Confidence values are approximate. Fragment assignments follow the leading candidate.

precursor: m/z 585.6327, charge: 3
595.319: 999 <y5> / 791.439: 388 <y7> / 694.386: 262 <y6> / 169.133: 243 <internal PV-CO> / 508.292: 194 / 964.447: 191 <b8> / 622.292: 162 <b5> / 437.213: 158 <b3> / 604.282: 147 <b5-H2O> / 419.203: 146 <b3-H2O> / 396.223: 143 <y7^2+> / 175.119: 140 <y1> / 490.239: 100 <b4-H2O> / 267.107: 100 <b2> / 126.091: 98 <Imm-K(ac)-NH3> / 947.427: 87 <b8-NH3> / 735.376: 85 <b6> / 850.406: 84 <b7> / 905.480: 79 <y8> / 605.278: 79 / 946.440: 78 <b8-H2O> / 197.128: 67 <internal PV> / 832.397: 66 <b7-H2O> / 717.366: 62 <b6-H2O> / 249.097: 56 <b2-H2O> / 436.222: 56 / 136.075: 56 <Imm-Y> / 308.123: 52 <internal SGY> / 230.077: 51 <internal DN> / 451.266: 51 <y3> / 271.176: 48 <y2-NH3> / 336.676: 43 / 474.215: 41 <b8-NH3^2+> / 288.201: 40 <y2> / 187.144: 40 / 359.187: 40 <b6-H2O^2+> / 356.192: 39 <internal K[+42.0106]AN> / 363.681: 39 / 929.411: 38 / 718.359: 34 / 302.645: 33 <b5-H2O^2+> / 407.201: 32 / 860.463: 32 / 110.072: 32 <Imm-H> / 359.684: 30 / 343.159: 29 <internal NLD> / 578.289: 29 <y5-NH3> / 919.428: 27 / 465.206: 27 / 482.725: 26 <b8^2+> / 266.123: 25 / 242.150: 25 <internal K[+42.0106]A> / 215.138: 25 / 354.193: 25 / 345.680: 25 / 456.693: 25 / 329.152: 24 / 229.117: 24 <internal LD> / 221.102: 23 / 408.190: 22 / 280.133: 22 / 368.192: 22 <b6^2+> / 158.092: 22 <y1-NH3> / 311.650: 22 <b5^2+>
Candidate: EHK[+42.0106]ANLDNPVSGYIR
Probability: 99%
Mods: acetylation on K3
Monoisotopic mass: 1753.8747 Da
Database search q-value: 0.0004
Neutral mass: 1753.876 Da
Residues the ladder does not order: E1-H2, A4-N5, S11-G12

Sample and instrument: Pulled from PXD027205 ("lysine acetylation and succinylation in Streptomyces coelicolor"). In terms of species, the sample is from Streptomyces coelicolor. Conditions of this sample: strain: M145; material: mycelium cells; medium: TSB with 50 mM glucose; time: log phase, 2 days. Peptides were generated by digestion with trypsin. Acquired on Q Exactive HF-X with HCD.